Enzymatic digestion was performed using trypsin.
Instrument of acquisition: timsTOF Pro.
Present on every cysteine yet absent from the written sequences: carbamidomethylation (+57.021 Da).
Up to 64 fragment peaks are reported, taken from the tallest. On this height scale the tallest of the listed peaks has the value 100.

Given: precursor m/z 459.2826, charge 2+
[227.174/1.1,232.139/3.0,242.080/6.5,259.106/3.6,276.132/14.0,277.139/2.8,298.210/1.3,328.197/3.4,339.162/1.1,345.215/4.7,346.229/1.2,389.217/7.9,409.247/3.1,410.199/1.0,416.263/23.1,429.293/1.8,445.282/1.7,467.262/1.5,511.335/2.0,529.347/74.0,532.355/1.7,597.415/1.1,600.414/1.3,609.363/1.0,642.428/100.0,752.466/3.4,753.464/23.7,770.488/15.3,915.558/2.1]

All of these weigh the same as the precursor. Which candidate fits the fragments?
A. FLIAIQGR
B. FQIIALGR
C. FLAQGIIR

B: FQIIALGR. The counts of b and y ions that match are 3 for A, 7 for B and 1 for C.

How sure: confident, 99%
Marked peaks: 227.174 (internal-II); 232.139 (y2); 259.106 (b2-NH3); 276.132 (b2); 298.210 (internal-IIA); 328.197 (y3-NH3); 389.217 (b3); 416.263 (y4); 529.347 (y5); 642.428 (y6); 753.464 (y7-NH3); 770.488 (y7)